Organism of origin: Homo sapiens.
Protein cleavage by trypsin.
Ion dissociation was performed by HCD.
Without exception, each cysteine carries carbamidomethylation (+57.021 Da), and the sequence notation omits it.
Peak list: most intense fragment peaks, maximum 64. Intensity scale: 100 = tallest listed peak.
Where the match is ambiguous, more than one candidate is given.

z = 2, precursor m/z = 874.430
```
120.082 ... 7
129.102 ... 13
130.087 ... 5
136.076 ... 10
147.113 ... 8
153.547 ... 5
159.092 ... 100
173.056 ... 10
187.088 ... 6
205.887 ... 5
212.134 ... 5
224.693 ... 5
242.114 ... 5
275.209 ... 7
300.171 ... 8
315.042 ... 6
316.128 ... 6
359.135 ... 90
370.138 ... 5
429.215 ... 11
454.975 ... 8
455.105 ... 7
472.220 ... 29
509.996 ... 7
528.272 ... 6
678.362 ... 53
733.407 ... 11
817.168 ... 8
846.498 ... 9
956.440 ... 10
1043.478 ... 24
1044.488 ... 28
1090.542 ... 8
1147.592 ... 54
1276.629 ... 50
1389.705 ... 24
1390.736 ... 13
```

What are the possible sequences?
[Carbamyl]-EWLEGEDLSEELKK
Confidence: 0.90
Other contenders: none

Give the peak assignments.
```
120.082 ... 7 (?)
129.102 ... 13 (y1-H2O)
130.087 ... 5 (y1-NH3)
136.076 ... 10 (?)
147.113 ... 8 (y1)
153.547 ... 5 (?)
159.092 ... 100 (imm W)
173.056 ... 10 (b1)
187.088 ... 6 (?)
205.887 ... 5 (?)
212.134 ... 5 (?)
224.693 ... 5 (?)
242.114 ... 5 (?)
275.209 ... 7 (y2)
300.171 ... 8 (int. WL)
315.042 ... 6 (?)
316.128 ... 6 (?)
359.135 ... 90 (b2)
370.138 ... 5 (?)
429.215 ... 11 (int. WLE)
454.975 ... 8 (?)
455.105 ... 7 (?)
472.220 ... 29 (b3)
509.996 ... 7 (?)
528.272 ... 6 (?)
678.362 ... 53 (?)
733.407 ... 11 (y6)
817.168 ... 8 (?)
846.498 ... 9 (y7)
956.440 ... 10 (?)
1043.478 ... 24 (?)
1044.488 ... 28 (?)
1090.542 ... 8 (?)
1147.592 ... 54 (y10)
1276.629 ... 50 (y11)
1389.705 ... 24 (y12)
1390.736 ... 13 (?)
```

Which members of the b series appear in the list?
b1, b2 and b3.